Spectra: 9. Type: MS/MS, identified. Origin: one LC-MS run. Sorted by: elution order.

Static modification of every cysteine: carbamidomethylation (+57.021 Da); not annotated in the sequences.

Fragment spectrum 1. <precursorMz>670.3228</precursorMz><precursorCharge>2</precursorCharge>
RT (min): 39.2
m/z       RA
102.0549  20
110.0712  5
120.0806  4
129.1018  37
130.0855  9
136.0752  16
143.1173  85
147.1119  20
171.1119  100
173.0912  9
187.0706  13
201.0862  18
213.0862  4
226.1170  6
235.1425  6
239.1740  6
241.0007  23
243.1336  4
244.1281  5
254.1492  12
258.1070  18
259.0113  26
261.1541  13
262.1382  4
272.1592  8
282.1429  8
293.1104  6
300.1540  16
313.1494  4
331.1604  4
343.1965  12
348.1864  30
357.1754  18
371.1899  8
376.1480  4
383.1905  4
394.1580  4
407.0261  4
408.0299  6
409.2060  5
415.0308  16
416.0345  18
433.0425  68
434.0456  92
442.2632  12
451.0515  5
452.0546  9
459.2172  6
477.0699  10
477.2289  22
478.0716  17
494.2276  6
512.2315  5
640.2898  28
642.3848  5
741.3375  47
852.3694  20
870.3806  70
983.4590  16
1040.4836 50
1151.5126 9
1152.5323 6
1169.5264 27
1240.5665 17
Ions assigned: y1 at 147.11; y2 at 261.15; y3 at 348.19; y4 at 477.23; y5 at 640.29; y6 at 741.34; y7 at 870.38; y8 at 983.46; y9 at 1040.48; y10 at 1169.53; y11 at 1240.57; b2 at 171.11; b3 at 300.15; b4 at 357.18; y1-H2O at 129.10; y1-NH3 at 130.09; y2-NH3 at 244.13; y3-NH3 at 331.16; y4-H2O at 459.22; y7-H2O at 852.37; y9-NH3 2+ at 512.23; y10-H2O at 1151.51; b3-H2O at 282.14; a2 at 143.12; a3 at 272.16; internal-AE-CO at 173.09; internal-EG at 187.07; internal-AE at 201.09; internal-IE at 243.13; internal-AEG at 258.11; internal-YE at 293.11; internal-AEGI at 371.19; internal-ETY-H2O at 376.15; internal-ETY at 394.16; imm E at 102.05; imm Y at 136.08
What it could be:
1. VAEGIETYESNK: 99%

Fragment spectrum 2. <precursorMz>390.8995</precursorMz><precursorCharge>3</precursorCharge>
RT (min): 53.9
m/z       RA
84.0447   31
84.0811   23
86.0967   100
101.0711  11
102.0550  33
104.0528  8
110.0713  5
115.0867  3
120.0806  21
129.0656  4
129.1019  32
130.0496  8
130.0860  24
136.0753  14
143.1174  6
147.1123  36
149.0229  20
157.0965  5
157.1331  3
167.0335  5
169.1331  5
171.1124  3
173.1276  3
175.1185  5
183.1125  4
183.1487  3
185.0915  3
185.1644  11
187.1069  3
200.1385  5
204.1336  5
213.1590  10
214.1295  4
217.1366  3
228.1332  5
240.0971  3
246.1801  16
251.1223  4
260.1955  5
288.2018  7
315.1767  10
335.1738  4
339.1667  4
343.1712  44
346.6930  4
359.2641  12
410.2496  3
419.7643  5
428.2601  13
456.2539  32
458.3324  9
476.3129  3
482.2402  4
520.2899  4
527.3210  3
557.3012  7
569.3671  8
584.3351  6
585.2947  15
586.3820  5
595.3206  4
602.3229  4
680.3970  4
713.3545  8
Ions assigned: y1 at 147.11; y2 at 246.18; y3 at 359.26; y4 at 458.33; b2 at 214.13; b3 at 343.17; b4 at 456.25; b5 at 585.29; b6 at 713.35; y1-H2O at 129.10; y1-NH3 at 130.09; y5-NH3 at 569.37; a3 at 315.18; a4 at 428.26; a5 at 557.30; internal-VL-CO at 185.16; internal-QV-CO at 200.14; internal-VL at 213.16; internal-QV at 228.13; imm E-H2O at 84.04; imm K-NH3 at 84.08; imm L/I at 86.10; imm Q at 101.07; imm E at 102.06
What it could be:
1. RGELEQVLVK: 99%

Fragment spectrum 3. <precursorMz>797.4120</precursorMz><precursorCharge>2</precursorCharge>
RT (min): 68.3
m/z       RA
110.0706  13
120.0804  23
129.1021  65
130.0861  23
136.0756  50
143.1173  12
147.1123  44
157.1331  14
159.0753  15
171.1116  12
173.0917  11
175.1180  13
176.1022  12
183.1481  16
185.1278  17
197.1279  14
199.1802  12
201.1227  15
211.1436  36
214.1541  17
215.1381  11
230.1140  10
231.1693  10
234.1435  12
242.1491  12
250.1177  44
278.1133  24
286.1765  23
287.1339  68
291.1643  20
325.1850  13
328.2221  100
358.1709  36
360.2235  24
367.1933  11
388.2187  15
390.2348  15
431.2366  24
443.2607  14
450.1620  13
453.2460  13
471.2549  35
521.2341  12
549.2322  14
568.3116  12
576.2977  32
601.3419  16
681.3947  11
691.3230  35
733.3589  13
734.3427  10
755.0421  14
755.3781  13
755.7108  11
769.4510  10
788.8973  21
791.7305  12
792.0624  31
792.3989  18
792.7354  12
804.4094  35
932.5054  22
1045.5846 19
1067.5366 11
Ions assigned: y1 at 147.11; y2 at 234.14; y3 at 291.16; y4 at 390.23; y6 at 576.30; y7 at 691.32; y8 at 804.41; y9 at 932.51; y10 at 1045.58; y12 2+ at 601.34; b2 at 278.11; b4 at 450.16; b5 at 549.23; y1-H2O at 129.10; y1-NH3 at 130.09; a2 at 250.12; a5 at 521.23; parent-NH3 2+ at 788.90; imm Y at 136.08
What it could be:
1. NYDGVLKIDGEVGSK: 99%

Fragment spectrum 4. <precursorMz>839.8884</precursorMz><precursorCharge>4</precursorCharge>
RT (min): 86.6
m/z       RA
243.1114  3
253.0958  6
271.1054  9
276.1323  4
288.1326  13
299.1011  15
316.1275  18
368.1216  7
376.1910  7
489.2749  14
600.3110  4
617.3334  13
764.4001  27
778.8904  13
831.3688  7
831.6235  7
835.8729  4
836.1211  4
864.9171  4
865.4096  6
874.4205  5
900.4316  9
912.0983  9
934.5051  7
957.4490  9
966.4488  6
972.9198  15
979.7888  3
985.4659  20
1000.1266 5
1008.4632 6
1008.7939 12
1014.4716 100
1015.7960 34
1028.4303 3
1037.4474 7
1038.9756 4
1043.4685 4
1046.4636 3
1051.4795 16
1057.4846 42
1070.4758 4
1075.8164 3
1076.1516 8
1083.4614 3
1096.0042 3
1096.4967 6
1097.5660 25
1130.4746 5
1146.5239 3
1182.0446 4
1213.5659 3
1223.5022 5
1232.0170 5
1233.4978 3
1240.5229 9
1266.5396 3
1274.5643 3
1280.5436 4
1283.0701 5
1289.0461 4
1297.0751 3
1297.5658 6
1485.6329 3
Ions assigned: y3 at 376.19; y4 at 489.27; y5 at 617.33; y6 at 764.40; y8 at 934.51; y9 at 1097.57; y13 2+ at 778.89; y15 2+ at 864.92; y16 2+ at 900.43; y17 2+ at 957.45; y18 2+ at 1038.98; y19 2+ at 1096.00; y20 2+ at 1146.52; y21 2+ at 1182.04; y24 3+ at 912.10; y25 3+ at 966.45; y26 3+ at 985.47; y27 3+ at 1014.47; y28 3+ at 1057.48; b2 at 316.13; b11 at 1280.54; b20 2+ at 1130.47; b22 2+ at 1240.52; b23 2+ at 1297.08; y5-NH3 at 600.31; b22-NH3 2+ at 1232.02; a2 at 288.13; internal-FQ at 276.13; y19 2+ isotope at 1096.50; b23 2+ isotope at 1297.57
What it could be:
1. WESGYNTRATNYNAGDRSTDYGIFQINSR: 99%

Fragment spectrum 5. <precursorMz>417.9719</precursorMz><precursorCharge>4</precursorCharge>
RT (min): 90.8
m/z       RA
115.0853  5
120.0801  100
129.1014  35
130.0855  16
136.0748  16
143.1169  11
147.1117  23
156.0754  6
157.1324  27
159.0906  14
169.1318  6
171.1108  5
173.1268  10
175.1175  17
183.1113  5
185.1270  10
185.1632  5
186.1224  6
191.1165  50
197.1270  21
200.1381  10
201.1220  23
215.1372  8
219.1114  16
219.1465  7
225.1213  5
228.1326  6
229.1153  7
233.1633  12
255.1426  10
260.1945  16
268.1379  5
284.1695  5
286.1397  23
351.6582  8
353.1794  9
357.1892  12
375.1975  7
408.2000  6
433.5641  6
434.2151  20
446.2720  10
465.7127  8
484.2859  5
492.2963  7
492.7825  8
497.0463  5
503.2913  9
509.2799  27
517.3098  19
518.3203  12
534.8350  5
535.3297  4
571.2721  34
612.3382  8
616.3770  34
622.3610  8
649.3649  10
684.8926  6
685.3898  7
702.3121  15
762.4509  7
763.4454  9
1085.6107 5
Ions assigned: y1 at 175.12; y3 at 434.22; y4 at 571.27; y4 2+ at 286.14; y5 at 702.31; y5 2+ at 351.66; y6 2+ at 408.20; y7 2+ at 465.71; y10 3+ at 433.56; b2-H2O at 225.12; b3-H2O at 353.18; b4-H2O at 509.28; b4-H2O 2+ at 255.14; b5-H2O at 622.36; a2 at 215.14; internal-RIVD at 484.29
What it could be:
1. ELQRIVDLMHQMR: 99%

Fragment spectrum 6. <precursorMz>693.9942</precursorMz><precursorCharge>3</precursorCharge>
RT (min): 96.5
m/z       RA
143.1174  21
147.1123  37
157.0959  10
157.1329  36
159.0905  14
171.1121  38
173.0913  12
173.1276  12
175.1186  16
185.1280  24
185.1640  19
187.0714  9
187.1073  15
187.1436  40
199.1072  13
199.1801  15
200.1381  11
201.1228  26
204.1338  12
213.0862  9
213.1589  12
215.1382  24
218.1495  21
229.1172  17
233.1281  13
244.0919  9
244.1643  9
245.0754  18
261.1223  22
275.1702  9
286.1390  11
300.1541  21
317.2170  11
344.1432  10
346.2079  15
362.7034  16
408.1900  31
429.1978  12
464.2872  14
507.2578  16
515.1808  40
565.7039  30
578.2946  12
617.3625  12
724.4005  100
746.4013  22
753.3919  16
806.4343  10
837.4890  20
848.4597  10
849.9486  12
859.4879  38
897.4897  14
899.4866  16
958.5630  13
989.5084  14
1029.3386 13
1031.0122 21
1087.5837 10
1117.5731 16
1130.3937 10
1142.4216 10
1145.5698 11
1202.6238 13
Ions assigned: y1 at 147.11; y2 at 218.15; y3 at 317.22; y4 at 464.29; y6 at 724.40; y6 2+ at 362.70; y7 at 837.49; b2 at 199.11; b11 at 1130.39; b11 2+ at 565.70; y2-H2O at 200.14; y2-NH3 at 201.12; a2 at 171.11; a3 at 286.14; internal-PYF at 408.19; internal-PYFV at 507.26; internal-PYFVA at 578.29
What it could be:
1. TPDSTHDM[Oxidation]GGDIIPYFVAK: 90%
Probable second peptide in the scan: ALDEVLETAVAAGK/2 at m/z 693.88, with b2 at 185.13; y2 at 204.13; y3 at 275.17; b3 at 300.15; y4 at 346.21; b4 at 429.20; y7 at 617.36; y8 at 746.40; y9 at 859.49; y12 at 1202.62

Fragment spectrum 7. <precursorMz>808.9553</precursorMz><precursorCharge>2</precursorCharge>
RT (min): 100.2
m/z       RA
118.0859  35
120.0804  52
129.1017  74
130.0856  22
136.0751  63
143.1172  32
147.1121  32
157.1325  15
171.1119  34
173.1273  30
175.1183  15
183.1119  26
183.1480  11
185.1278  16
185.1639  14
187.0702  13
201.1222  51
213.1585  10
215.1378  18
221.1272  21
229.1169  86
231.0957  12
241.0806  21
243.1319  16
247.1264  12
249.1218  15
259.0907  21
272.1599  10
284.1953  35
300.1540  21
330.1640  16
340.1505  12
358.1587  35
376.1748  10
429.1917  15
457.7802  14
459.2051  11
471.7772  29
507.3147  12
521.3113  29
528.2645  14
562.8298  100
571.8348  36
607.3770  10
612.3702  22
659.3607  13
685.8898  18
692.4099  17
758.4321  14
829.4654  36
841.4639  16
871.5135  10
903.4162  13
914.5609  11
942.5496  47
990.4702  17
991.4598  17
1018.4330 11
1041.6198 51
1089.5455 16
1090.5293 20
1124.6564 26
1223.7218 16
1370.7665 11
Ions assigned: y1 at 118.09; y2 at 247.13; y3 at 376.17; b2 at 171.11; b3 at 284.20; b7 at 692.41; b8 at 829.47; b9 at 942.55; b9 2+ at 471.78; b10 at 1041.62; b10 2+ at 521.31; b11 2+ at 571.83; b13 at 1370.77; b13 2+ at 685.89; y2-H2O at 229.12; y3-H2O at 358.16; b11-H2O at 1124.66; b11-H2O 2+ at 562.83; b12-H2O at 1223.72; b12-H2O 2+ at 612.37; a2 at 143.12; internal-IA-CO at 157.13; internal-TV-CO at 173.13; internal-TV-H2O at 183.11; internal-IA at 185.13; internal-LV-CO at 185.16; internal-TV at 201.12; internal-LV at 213.16; internal-EE-CO at 231.10; internal-EE-H2O at 241.08; internal-EE at 259.09; internal-ATV at 272.16; internal-TVE at 330.16; internal-TVEE at 459.21
What it could be:
1. GLIATVHHLVTVEEV: 99%

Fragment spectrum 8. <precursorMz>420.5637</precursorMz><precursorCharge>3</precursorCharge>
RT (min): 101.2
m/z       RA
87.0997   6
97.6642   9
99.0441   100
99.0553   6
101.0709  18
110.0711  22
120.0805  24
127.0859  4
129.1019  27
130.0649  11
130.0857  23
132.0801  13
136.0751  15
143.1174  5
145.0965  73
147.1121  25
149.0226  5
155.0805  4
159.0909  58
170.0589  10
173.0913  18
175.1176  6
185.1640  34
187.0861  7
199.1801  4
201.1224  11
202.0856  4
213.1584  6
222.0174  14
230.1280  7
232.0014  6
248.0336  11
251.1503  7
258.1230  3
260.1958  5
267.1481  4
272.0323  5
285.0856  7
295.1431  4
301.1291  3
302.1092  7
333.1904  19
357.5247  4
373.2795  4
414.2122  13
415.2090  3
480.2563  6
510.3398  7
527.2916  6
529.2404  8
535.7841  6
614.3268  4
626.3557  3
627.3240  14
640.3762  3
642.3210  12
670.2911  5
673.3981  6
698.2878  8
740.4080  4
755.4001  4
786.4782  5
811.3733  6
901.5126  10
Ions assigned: y1 at 147.11; y2 at 260.20; y3 at 373.28; y4 at 510.34; y5 at 673.40; y6 at 786.48; y7 at 901.51; b2 at 173.09; y1-H2O at 129.10; y1-NH3 at 130.09; y8-NH3 2+ at 535.78; b2-H2O at 155.08; a2 at 145.10; internal-LYH at 414.21; internal-LYHL at 527.29; internal-DLYH at 529.24; imm H at 110.07; imm Y at 136.08; imm W at 159.09
What it could be:
1. TAWDLYHLIK: 99%

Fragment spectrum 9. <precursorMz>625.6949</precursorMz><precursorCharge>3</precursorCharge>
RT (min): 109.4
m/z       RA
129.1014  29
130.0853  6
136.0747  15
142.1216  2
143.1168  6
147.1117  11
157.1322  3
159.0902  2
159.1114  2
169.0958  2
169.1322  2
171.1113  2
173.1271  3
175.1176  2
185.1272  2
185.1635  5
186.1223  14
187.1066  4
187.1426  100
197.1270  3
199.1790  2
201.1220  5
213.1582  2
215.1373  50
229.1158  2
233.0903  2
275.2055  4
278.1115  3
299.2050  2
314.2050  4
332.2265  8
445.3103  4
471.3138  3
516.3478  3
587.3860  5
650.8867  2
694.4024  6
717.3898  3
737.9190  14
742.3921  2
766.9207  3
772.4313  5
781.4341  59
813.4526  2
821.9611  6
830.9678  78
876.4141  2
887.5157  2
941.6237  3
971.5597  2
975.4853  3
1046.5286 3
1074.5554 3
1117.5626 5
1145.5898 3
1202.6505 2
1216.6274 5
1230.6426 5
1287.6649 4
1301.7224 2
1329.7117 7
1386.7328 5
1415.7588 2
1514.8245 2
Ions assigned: y1 at 147.11; y2 at 275.21; y3 at 332.23; y4 at 445.31; y5 at 516.35; y6 at 587.39; y9 at 941.62; y9 2+ at 471.31; y12 2+ at 650.89; y13 2+ at 694.40; y14 2+ at 737.92; y15 2+ at 781.43; y16 2+ at 830.97; y17 2+ at 887.52; b2 at 215.14; b3 at 314.21; y1-H2O at 129.10; y1-NH3 at 130.09; y16-H2O 2+ at 821.96; b2-H2O at 197.13; a2 at 187.14; internal-VA-CO at 143.12; internal-AL-CO at 157.13; internal-VS-CO at 159.11; internal-VS-H2O at 169.10; internal-VA at 171.11; internal-AL at 185.13; internal-LV-CO at 185.16; internal-GK at 186.12; internal-VS at 187.11; internal-ID-CO at 201.12; internal-LV at 213.16; internal-ID at 229.12; internal-LGK at 299.21
What it could be:
1. TLVSSSMIDRVVAALGKK: 99%

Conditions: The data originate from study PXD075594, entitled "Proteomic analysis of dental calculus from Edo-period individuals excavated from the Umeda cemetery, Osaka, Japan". Calculus (<10 mg) decalcified with EDTA (Tryps-IN protocol); EDTA supernatant and washed pellet fractions digested with trypsin and Lys-C, C18 StageTip cleanup; LC-MS/MS on Orbitrap Q Exactive Plus. Conditions of this sample: organism: Homo sapiens; material: dental calculus (archaeological). The proteins underwent trypsin digestion. Spectra were acquired by HCD fragmentation; the instrument was Q Exactive Plus.